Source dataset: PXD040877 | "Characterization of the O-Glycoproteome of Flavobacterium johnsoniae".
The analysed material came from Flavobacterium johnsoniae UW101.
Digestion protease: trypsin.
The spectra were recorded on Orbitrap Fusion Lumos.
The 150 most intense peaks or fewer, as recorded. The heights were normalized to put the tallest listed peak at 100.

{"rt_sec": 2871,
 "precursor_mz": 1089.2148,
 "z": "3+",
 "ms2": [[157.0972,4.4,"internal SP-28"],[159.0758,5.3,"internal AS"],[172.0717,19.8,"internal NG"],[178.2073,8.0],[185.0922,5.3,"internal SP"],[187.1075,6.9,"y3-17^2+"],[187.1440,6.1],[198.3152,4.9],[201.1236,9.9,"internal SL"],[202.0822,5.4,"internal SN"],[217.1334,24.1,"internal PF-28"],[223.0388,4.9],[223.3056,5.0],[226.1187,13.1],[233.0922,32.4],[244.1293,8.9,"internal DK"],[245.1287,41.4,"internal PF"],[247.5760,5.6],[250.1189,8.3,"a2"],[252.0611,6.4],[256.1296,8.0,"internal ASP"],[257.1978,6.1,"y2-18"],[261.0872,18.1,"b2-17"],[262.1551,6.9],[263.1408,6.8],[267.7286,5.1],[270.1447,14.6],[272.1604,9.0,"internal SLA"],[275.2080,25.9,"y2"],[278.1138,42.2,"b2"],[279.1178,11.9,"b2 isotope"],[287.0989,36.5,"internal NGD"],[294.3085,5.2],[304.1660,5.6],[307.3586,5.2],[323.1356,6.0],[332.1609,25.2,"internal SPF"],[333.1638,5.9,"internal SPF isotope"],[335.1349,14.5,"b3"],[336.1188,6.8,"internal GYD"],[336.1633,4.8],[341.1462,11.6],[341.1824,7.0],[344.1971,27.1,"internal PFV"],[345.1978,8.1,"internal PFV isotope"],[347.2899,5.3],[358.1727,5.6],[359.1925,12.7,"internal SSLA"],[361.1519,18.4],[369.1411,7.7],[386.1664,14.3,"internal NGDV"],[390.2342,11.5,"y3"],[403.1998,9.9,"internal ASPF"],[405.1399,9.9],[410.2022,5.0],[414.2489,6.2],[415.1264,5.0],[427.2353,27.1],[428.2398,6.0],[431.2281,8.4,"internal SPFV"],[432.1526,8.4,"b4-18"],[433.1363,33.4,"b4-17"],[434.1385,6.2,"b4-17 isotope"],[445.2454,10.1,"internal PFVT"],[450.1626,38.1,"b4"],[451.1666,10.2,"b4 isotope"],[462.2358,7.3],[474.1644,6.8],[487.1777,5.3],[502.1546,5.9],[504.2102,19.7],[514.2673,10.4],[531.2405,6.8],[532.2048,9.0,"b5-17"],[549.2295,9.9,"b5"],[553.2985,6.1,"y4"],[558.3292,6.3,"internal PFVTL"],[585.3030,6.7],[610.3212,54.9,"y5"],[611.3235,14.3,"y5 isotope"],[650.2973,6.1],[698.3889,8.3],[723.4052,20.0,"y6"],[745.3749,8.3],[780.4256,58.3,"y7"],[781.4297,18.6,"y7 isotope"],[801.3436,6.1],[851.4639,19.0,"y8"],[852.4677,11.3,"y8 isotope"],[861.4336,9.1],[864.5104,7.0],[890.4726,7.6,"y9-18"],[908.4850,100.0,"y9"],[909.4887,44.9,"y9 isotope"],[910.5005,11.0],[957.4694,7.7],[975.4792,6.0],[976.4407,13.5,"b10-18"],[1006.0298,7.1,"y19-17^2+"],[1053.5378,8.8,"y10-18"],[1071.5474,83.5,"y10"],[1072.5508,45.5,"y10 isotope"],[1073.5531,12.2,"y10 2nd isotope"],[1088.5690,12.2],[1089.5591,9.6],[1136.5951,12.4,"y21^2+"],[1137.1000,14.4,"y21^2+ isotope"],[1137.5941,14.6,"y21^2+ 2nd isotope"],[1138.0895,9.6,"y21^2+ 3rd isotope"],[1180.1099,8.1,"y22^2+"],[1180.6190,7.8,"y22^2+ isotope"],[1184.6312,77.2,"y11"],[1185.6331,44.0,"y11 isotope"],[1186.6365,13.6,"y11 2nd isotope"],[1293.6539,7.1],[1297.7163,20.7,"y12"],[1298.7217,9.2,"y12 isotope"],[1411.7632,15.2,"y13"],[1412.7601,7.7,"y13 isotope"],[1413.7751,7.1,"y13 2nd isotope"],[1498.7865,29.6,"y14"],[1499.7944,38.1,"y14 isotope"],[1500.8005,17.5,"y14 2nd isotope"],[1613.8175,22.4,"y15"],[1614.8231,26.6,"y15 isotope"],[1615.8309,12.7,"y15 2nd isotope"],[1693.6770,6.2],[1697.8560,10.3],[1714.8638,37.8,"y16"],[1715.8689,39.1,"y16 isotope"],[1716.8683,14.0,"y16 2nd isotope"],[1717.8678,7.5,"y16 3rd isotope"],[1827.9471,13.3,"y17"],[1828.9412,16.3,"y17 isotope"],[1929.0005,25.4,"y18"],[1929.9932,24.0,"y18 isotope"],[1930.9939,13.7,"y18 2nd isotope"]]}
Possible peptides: {"YNGDVSSLASPFVTLTDSNILYGAGIGYDKK": 0.99}
PTMs: none
Chemical formula: C147H225N35O49
Calculated mass: 3264.6190 Da
Precursor mass error: +1.1 ppm
Cleavages seen: 23 of 30
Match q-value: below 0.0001
From protein: PKD domain containing protein (Fjoh_1410, A5FK25)
Location: 358-388
Observed mass: 3264.623 Da